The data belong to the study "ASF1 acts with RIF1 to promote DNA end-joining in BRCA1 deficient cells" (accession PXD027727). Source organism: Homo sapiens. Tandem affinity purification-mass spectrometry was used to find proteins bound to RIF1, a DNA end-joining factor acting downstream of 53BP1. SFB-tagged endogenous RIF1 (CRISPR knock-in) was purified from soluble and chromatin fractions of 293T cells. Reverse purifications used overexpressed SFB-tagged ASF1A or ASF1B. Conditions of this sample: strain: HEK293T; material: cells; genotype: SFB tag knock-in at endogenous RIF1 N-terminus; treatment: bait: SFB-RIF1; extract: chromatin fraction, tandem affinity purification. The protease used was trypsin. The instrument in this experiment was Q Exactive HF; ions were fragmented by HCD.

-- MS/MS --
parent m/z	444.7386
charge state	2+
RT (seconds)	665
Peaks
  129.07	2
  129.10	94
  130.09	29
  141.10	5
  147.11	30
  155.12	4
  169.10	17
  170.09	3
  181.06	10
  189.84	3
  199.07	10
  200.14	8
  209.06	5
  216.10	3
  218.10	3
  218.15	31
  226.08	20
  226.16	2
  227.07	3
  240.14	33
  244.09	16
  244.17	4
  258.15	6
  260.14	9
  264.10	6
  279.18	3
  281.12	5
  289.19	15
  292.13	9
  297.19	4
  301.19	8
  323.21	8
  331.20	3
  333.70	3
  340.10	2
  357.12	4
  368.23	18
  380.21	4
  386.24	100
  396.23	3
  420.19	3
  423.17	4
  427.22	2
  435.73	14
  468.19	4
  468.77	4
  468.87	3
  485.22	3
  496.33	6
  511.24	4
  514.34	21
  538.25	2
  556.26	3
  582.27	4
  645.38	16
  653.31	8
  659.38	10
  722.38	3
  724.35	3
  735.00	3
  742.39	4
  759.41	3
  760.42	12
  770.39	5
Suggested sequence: ENMKPAAK
Est. probability: 0.90
Formula: C37H65N11O12S | Theoretical neutral mass: 887.4535 Da | Precursor mass error: +10.3 ppm | Bond coverage: 7 of 7 | From protein: Telomere-associated protein RIF1 (RIF1, Q5UIP0) | Position in protein: 1018-1025 | Species: Homo sapiens | Residues whose order the peaks leave open: none
Identified fragments: 129.10 y1-H2O, 130.09 y1-NH3, 141.10 int(PA-CO), 147.11 y1, 169.10 int(PA), 200.14 y2-H2O, 216.10 a2, 218.15 y2, 226.08 b2-H2O, 226.16 int(KP), 227.07 b2-NH3, 240.14 int(PAA), 244.09 b2, 260.14 int(MK), 289.19 y3, 292.13 b5-NH3(2+), 297.19 int(KPA), 357.12 b3-H2O, 368.23 y4-H2O, 380.21 y7(2+), 386.24 y4, 435.73 precursor-H2O(2+), 485.22 b4-H2O, 514.34 y5, 582.27 b5-H2O, 645.38 y6, 653.31 b6-H2O, 724.35 b7-H2O